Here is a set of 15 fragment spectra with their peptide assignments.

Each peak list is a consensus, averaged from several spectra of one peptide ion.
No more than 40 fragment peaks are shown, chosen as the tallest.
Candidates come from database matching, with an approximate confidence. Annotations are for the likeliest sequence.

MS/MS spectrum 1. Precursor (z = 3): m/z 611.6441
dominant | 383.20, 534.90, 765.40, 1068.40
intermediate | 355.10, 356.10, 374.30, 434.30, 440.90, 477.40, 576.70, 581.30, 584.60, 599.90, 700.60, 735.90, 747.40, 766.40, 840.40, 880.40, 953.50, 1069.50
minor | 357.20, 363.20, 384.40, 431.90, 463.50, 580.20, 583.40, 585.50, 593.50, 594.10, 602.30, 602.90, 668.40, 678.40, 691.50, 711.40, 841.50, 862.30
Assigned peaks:
m/z 363.20: y3 +STR
m/z 434.30: y4 +A
m/z 581.30: y5 +F
m/z 668.40: y6 +S
m/z 765.40: y7 +P
m/z 383.20: y7++
m/z 880.40: y8 +D
m/z 440.90: y8++
m/z 711.40: b6
m/z 356.10: b6++
m/z 840.40: b7 +E
m/z 953.50: b8 +I
m/z 477.40: b8++
m/z 1068.40: b9 +D
m/z 534.90: b9++
m/z 583.40: b10++ +P
m/z 700.60: b12++ +SF
m/z 735.90: b13++ +A
m/z 747.40: y7-H2O
m/z 431.90: y8-H2O++
m/z 580.20: b5-H2O
m/z 766.40: y7 M+1
m/z 841.50: b7 M+1
m/z 1069.50: b9 M+1
Proposed sequence: ALEHFLEIDPSFASTR, confident
Mods: none
Chemical formula: C83H125N21O26

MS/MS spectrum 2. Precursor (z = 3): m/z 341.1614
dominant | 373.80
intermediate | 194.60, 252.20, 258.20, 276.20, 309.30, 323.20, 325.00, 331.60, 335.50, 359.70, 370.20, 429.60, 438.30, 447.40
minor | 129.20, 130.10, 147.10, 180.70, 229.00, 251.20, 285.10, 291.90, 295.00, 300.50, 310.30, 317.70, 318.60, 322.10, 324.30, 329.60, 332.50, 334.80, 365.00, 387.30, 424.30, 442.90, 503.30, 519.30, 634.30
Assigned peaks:
m/z 147.10: y1 +K
m/z 276.20: y2 +E
m/z 519.30: y4 +NE
m/z 634.30: y5 +D
m/z 317.70: y5++
m/z 442.90: y7++ +LH
m/z 251.20: b2 +HL
m/z 194.60: b3++ +H
m/z 503.30: b4 +D
m/z 309.30: b5++ +N
m/z 373.80: b6++ +E
m/z 438.30: b7++ +E
m/z 129.20: y1-H2O
m/z 387.30: y3-H2O
m/z 370.20: b3-H2O
m/z 258.20: y2-H2O or y6+++
m/z 335.50: p-H2O+++
Proposed sequence: HLHDNEEK, confident
Mods: none
Chemical formula: C42H64N14O16

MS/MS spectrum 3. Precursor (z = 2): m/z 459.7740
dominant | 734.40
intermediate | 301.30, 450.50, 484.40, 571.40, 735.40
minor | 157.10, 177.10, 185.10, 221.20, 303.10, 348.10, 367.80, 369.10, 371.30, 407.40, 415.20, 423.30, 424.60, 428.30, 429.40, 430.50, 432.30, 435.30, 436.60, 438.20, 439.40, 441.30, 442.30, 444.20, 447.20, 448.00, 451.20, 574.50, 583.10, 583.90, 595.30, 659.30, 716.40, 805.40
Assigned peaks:
m/z 484.40: y4
m/z 571.40: y5 +S
m/z 734.40: y6 +Y
m/z 367.80: y6++
m/z 805.40: y7 +A
m/z 185.10: b2 +IA
m/z 348.10: b3 +Y
m/z 435.30: b4 +S
m/z 450.50: p-H2O++
m/z 735.40: y6 M+1
Proposed sequence: IAYSPIVR, confident
Mods: none
Chemical formula: C43H71N11O11

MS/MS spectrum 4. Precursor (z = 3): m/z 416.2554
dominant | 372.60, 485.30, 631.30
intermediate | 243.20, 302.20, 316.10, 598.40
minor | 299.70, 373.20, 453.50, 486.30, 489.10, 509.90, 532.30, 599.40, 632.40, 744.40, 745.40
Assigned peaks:
m/z 485.30: y4
m/z 598.40: y5 +L
m/z 299.70: y5++
m/z 453.50: y8++ +HAV
m/z 509.90: y9++ +I
m/z 532.30: b5-H2O
m/z 316.10: b6-H2O++
m/z 744.40: b7-H2O
m/z 243.20: y2-NH3 or y4++
m/z 486.30: y4 M+1
m/z 599.40: y5 M+1
m/z 745.40: b7-H2O M+1
Proposed sequence: EVIHAVLPQLK, fairly confident
Mods: none
Chemical formula: C58H99N15O15

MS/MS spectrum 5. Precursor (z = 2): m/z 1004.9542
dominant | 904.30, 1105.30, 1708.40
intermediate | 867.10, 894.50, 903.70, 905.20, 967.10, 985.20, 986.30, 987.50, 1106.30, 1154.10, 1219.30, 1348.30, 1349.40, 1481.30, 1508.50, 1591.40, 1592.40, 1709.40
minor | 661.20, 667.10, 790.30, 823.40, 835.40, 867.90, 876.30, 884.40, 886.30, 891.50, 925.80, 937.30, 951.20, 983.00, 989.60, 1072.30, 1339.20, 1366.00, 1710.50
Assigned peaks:
m/z 790.30: y7
m/z 937.30: y8 +F
m/z 1105.30: y10 +PA
m/z 1508.50: y13 +C[+57.0215]GW
m/z 823.40: y14++ +H
m/z 867.10: y15++ +S
m/z 661.20: b5
m/z 904.30: b7 +GW
m/z 1072.30: b9 +PA
m/z 1219.30: b10 +F
m/z 1481.30: b12 +FD
m/z 1708.40: b14 +NL
m/z 983.00: b8-H2O
m/z 1348.30: y12 or b11-H2O
m/z 905.20: b7 M+1
m/z 1106.30: y10 M+1
m/z 1709.40: b14 M+1
Proposed sequence: FESHC[+57.0215]GWPAFFDNLPGK, confident
Mods: carbamidomethylation on C5
Chemical formula: C94H125N23O25S

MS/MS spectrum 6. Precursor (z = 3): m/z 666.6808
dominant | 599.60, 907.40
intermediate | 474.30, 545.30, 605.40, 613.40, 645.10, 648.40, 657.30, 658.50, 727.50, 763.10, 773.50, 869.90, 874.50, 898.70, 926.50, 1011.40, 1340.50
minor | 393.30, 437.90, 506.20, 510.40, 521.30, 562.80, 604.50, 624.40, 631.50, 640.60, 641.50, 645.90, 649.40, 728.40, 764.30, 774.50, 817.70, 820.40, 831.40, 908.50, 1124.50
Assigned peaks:
m/z 474.30: y4
m/z 545.30: y5 +A
m/z 773.50: y7 +DI
m/z 874.50: y8 +T
m/z 437.90: y8++
m/z 907.40: y16++
m/z 510.40: b5
m/z 624.40: b6 +N
m/z 1011.40: b9 +EEE
m/z 506.20: b9++
m/z 1124.50: b10 +L
m/z 562.80: b10++
m/z 613.40: b11++ +T
m/z 1340.50: b12 +D
m/z 727.50: b13++ +I
m/z 763.10: b14++ +A
m/z 820.40: b15++ +D
m/z 869.90: b16++ +V
m/z 926.50: b17++ +L
m/z 604.50: b11-H2O++
m/z 774.50: y7 M+1
Proposed sequence: IAPDLNEEELTDIADVLK, confident
Mods: none
Chemical formula: C87H144N20O33

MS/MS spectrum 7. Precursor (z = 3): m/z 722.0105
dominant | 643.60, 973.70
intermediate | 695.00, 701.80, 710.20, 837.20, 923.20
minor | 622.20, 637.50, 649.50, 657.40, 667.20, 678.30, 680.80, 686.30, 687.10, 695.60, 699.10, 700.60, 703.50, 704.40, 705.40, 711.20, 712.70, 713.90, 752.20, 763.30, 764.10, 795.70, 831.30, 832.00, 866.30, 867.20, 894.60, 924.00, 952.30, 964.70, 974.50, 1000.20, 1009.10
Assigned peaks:
m/z 657.40: y11++
m/z 837.20: y14++ +FVI
m/z 894.60: y15++ +D
m/z 923.20: y16++ +G
m/z 973.70: y17++ +T
m/z 643.60: y17-H2O+++
Proposed sequence: FATGDFVIIM[+15.9949]DADFSHHPK, confident
Mods: oxidation on M10
Chemical formula: C99H142N24O29S

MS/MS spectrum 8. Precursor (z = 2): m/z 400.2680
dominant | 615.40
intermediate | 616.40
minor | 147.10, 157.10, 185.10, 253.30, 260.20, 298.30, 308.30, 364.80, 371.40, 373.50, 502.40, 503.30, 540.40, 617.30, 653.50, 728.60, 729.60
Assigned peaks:
m/z 502.40: y4
m/z 615.40: y5 +L
m/z 185.10: b2 +AL
m/z 298.30: b3 +L
m/z 540.40: b5 +EL
m/z 653.50: b6 +L
m/z 157.10: a2
m/z 503.30: y4 M+1
m/z 616.40: y5 M+1
Proposed sequence: ALLELLK, confident
Mods: none
Chemical formula: C38H70N8O10

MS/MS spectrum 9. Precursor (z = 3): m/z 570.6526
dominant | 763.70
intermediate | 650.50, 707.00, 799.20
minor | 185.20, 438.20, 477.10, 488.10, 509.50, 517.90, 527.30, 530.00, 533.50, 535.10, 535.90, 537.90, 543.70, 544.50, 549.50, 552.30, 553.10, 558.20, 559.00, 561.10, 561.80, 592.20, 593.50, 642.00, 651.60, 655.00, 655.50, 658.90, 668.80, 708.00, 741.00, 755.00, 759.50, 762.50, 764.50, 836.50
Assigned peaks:
m/z 593.50: y11++
m/z 650.50: y12++ +N
m/z 707.00: y13++ +L
m/z 763.70: y14++ +L
m/z 509.50: y14+++
m/z 799.20: y15++ +A
m/z 185.20: b2 +IA
Proposed sequence: IALLNSDVETLSHIGK, fairly confident
Mods: none
Chemical formula: C75H128N20O25

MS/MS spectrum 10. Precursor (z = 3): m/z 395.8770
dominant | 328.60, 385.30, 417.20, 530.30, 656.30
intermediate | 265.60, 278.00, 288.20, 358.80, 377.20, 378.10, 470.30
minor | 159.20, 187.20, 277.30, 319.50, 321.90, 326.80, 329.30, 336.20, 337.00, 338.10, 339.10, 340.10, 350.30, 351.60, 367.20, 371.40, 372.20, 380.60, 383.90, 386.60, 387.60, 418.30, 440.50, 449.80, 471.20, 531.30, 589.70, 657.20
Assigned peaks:
m/z 288.20: y2 +IR
m/z 417.20: y3 +E
m/z 530.30: y4 +L
m/z 265.60: y4++
m/z 358.80: y5++ +W
m/z 470.30: b5
m/z 656.30: b6 +W
m/z 328.60: b6++
m/z 385.30: b7++ +L
m/z 449.80: b8++ +E
m/z 159.20: imm W
m/z 418.30: y3 M+1
m/z 471.20: b5 M+1
m/z 531.30: y4 M+1
m/z 657.20: b6 M+1
Proposed sequence: HGFGAWLEIR, fairly confident
Mods: none
Chemical formula: C56H80N16O13

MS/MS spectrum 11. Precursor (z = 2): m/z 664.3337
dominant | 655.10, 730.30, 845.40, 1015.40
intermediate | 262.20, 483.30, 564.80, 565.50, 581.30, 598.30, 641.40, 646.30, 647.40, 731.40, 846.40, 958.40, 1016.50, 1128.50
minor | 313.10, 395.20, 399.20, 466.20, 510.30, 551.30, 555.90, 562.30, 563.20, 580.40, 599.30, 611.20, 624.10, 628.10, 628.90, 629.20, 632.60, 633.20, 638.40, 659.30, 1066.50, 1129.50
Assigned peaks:
m/z 262.20: y2 +SR
m/z 562.30: y5 +GNE
m/z 659.30: y6 +P
m/z 730.30: y7 +A
m/z 845.40: y8 +D
m/z 958.40: y9 +L
m/z 1015.40: y10 +G
m/z 1128.50: y11 +L
m/z 564.80: y11++
m/z 628.90: y12++ +Q
m/z 313.10: b3 +AQL
m/z 483.30: b5 +GL
m/z 598.30: b6 +D
m/z 1066.50: b11
m/z 555.90: y11-H2O++
m/z 466.20: b5-NH3
m/z 581.30: b6-NH3
m/z 655.10: p-H2O++
m/z 599.30: b6 M+1
m/z 731.40: y7 M+1
m/z 846.40: y8 M+1
m/z 1016.50: y10 M+1
m/z 1129.50: y11 M+1
Proposed sequence: AQLGLDAPGNESR, confident
Mods: none
Chemical formula: C54H90N18O21

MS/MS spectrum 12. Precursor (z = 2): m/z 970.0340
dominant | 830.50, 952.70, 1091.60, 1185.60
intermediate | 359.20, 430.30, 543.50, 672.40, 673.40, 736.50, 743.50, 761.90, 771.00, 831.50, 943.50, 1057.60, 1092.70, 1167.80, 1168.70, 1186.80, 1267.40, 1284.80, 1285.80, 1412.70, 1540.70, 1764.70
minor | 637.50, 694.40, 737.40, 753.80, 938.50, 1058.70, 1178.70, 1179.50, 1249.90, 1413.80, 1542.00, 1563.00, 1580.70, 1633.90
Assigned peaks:
m/z 359.20: y3 +ALR
m/z 430.30: y4 +A
m/z 543.50: y5 +L
m/z 672.40: y6 +E
m/z 743.50: y7 +A
m/z 830.50: y8 +S
m/z 943.50: y9 +L
m/z 1057.60: y10 +N
m/z 1185.60: y11 +Q
m/z 1284.80: y12 +V
m/z 1412.70: y13 +Q
m/z 1540.70: y14 +Q
m/z 771.00: y14++
m/z 1580.70: b15
m/z 1764.70: b17 +AL
m/z 761.90: y14-H2O++
m/z 637.50: b6-H2O
m/z 736.50: b7-H2O
m/z 1091.60: b10-H2O
m/z 1178.70: b11-H2O
m/z 1563.00: b15-H2O
m/z 1633.90: b16-H2O
m/z 1168.70: y11-NH3 or a11
m/z 831.50: y8 M+1
m/z 1058.70: y10 M+1
m/z 1092.70: b10-H2O M+1
m/z 1179.50: b11-H2O M+1
m/z 1285.80: y12 M+1
m/z 1413.80: y13 M+1
Proposed sequence: EGLVQQVQNLSAELAALR, confident
Mods: none
Chemical formula: C83H143N25O28

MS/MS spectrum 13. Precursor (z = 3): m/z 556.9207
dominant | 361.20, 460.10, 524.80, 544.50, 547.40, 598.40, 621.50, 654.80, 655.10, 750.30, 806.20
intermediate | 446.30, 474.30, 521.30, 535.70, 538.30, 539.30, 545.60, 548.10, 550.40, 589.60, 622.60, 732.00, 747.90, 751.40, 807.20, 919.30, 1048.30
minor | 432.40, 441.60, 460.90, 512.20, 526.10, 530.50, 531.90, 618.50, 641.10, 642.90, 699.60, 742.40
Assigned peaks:
m/z 361.20: y2 +WR
m/z 474.30: y3 +L
m/z 621.50: y4 +F
m/z 750.30: y5 +E
m/z 432.40: y6++ +I
m/z 806.20: b6
m/z 919.30: b7 +I
m/z 460.10: b7++
m/z 1048.30: b8 +E
m/z 524.80: b8++
m/z 598.40: b9++ +F
m/z 654.80: b10++ +L
m/z 747.90: b11++ +W
m/z 622.60: y4 M+1
m/z 751.40: y5 M+1
m/z 807.20: b6 M+1
Proposed sequence: C[+57.0215]HTDEYIEFLWR, confident
Mods: carbamidomethylation on C1
Chemical formula: C76H105N19O22S

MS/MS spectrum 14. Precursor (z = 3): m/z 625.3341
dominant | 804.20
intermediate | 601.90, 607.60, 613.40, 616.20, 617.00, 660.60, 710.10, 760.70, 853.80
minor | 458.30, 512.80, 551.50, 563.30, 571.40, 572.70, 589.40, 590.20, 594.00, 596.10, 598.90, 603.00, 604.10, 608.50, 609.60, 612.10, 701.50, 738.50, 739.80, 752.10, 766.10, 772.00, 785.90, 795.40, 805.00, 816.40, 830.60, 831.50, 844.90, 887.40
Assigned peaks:
m/z 458.30: y4
m/z 571.40: y5 +I
m/z 887.40: y8 +DNS
m/z 512.80: y9++ +H
m/z 660.60: y12++ +SHA
m/z 710.10: y13++ +V
m/z 760.70: y14++ +T
m/z 804.20: y15++ +S
m/z 853.80: y16++ +V
m/z 601.90: y17+++ +P
Proposed sequence: APVSTVSHAHDNSIVALR, confident
Mods: none
Chemical formula: C80H132N26O26

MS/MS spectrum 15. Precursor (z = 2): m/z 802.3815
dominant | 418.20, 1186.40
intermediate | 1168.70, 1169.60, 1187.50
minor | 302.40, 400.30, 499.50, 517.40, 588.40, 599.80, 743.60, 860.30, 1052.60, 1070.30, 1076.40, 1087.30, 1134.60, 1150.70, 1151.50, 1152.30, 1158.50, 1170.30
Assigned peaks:
m/z 418.20: y4
m/z 517.40: y5 +V
m/z 588.40: y6 +A
m/z 860.30: y9 +SNA
m/z 1076.40: y11 +TD
m/z 1087.30: b11
m/z 1186.40: b12 +V
m/z 1070.30: b11-NH3
m/z 1158.50: a12
m/z 1187.50: b12 M+1
Proposed sequence: GENVQTDSNAAVPSSK, fairly confident
Mods: none
Chemical formula: C64H106N20O28

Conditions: Species of origin: Schizosaccharomyces pombe. Fragmented using CID. Fragment tolerance: 0.5 m/z.